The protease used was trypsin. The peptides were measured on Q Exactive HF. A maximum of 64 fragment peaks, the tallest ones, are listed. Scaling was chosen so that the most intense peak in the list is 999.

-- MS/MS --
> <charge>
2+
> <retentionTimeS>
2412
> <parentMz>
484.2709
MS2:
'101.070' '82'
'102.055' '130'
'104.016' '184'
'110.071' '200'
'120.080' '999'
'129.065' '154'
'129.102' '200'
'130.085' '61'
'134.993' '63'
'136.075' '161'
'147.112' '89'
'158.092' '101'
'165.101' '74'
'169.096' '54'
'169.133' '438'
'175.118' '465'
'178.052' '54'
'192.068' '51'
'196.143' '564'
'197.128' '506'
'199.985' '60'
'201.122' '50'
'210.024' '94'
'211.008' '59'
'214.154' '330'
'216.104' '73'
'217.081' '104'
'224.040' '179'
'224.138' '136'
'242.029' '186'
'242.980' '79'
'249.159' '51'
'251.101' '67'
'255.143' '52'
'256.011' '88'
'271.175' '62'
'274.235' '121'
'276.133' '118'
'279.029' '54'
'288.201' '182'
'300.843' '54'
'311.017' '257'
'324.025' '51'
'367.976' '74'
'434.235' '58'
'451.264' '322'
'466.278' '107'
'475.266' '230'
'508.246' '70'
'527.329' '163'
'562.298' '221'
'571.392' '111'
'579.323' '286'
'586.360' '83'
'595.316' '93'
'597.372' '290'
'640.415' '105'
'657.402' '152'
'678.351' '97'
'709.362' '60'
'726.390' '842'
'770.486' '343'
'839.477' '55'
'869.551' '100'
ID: QIFQYLR - 0.50; or QLFQYLR - 0.50
Mass alone cannot separate the I and L versions.
Observed mass: 966.527 Da
Interpreted peaks, taking the likeliest candidate: 120.080: imm. F, 726.390: y5, 175.118: y1, 214.154: a2, 451.264: y3, 579.323: y4, 475.266: parent-H2O²⁺, 562.298: y4-NH3, 288.201: y2, 136.075: imm. Y, 224.138: b2-H2O, 276.133: internal-FQ, 158.092: y1-NH3, 101.070: a1, 271.175: y2-NH3, 709.362: y5-NH3, 434.235: y3-NH3, 839.477: y6